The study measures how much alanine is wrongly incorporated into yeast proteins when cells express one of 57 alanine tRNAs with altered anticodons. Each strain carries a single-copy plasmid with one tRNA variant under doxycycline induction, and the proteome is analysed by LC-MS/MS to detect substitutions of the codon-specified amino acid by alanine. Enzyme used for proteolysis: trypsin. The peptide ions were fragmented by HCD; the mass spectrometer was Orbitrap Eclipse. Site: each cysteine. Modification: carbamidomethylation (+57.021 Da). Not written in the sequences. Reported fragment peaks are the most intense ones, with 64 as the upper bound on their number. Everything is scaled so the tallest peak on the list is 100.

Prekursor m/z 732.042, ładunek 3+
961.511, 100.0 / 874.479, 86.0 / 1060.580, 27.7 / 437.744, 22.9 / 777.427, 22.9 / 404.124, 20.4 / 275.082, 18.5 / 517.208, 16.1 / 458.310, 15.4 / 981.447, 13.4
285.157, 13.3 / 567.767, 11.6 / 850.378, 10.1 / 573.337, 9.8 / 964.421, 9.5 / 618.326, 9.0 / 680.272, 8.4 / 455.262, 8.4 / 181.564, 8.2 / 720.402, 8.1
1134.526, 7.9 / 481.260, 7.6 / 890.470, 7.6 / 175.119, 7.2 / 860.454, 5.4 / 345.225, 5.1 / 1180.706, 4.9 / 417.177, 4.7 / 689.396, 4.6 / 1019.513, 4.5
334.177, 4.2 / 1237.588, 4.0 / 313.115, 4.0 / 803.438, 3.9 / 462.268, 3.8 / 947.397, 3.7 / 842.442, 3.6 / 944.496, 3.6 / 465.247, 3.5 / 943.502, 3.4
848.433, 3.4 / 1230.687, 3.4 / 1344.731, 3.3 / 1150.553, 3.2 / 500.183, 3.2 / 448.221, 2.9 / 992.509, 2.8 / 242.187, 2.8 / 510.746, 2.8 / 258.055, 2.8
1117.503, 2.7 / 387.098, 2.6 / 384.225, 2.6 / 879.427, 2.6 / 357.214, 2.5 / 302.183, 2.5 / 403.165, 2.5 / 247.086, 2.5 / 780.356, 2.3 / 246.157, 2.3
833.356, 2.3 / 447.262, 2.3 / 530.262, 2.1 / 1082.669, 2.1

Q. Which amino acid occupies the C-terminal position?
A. R, arginine.

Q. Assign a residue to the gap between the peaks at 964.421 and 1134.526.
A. The two peaks differ by 170.105; this matches lysine (K) with acetylation, residue mass 170.106.

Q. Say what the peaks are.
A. 175.119 y1, 246.157 y2, 345.225 y3, 458.310 y4, 573.337 y5, 720.402 y6, 777.427 y7, 874.479 y8, 437.744 y8^2+, 961.511 y9, 481.260 y9^2+, 1060.580 y10, 1230.687 y11, 1344.731 y12, 275.082 b2, 404.124 b3, 517.208 b4, 680.272 b5, 850.378 b6, 964.421 b7, 1134.526 b8, 567.767 b8^2+, 943.502 y9-18, 258.055 b2-17, 387.098 b3-17, 500.183 b4-17, 833.356 b6-17, 417.177 b6-17^2+, 947.397 b7-17, 1117.503 b8-17, 247.086 a2, 285.157 K[+42.0106]N internal, 334.177 YK[+42.0106] internal, 357.214 K[+42.0106]VS internal, 384.225 NK[+42.0106]V internal, 403.165 CEL internal, 447.262 LYK[+42.0106] internal, 448.221 YK[+42.0106]N internal, 455.262 K[+42.0106]NK[+42.0106] internal, 530.262 PGFDI internal, 618.326 YK[+42.0106]NK[+42.0106] internal

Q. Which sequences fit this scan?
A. NCELYK[+42.0106]NK[+42.0106]VSPGFDIVAR
ID confidence: probable, 90%

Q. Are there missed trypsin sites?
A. No.

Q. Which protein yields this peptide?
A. Outer spore wall assembly protein SHE10 (SHE10, P53075), residues 53 to 70.

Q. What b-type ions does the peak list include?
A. b2, b3, b4, b5, b6, b7 and b8.